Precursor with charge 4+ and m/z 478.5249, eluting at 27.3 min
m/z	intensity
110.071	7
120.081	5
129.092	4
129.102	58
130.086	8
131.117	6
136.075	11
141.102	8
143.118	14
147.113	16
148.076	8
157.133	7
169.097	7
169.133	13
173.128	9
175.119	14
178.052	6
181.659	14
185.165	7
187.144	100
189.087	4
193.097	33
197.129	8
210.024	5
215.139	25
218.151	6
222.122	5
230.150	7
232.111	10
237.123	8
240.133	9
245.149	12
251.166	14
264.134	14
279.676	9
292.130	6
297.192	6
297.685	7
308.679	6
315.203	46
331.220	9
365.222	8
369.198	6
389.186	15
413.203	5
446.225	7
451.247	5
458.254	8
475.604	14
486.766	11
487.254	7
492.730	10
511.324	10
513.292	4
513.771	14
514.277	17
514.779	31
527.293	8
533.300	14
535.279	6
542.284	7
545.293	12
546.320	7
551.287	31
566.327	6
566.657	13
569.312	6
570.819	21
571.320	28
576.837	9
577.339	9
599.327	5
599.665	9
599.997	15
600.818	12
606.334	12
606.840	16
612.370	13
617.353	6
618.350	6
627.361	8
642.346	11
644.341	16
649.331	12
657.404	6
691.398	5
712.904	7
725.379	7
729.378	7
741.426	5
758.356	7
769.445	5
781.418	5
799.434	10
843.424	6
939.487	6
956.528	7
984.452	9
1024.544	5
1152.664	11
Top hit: TLVSEKTPVSEKTPVPAK
ID confidence: almost certain
Elemental formula: C85H147N21O28 | Theoretical neutral mass: 1910.0724 Da | Precursor error: -1.0 ppm | Intensity explained: 36% | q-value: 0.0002 | From protein: Ladinin-1 (Lad1, P57016) | Species: Mus musculus | Order not shown by the fragments: T1-L2, S4-E5, P8-V9, S10-K12, P14-V15
Peak labels: 129.102 y1-H2O, 130.086 y1-NH3, 147.113 y1, 187.144 a2, 197.129 b2-H2O, 215.139 b2, 218.151 y2, 297.192 y3-H2O, 297.685 y6-H2O++, 315.203 y3, 413.203 int(PVSE), 446.225 int(SEKT), 511.324 y5, 533.300 y15+++, 566.327 y16+++, 576.837 y11++, 577.339 y11++ 13C, 612.370 y6, 618.350 y12-H2O++, 627.361 y12++, 642.346 int(PVSEKT), 691.398 y13++, 741.426 b7-H2O, 799.434 y15++, 956.528 y9, 1152.664 y11

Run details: The sample is from Mus musculus. Conditions of this sample: material: keratinocytes; genotype: Cre-inducible TurboID-MAP3K1 transgenic. Proteins were proteolysed with trypsin. MS instrument: Orbitrap Eclipse | fragmentation: HCD.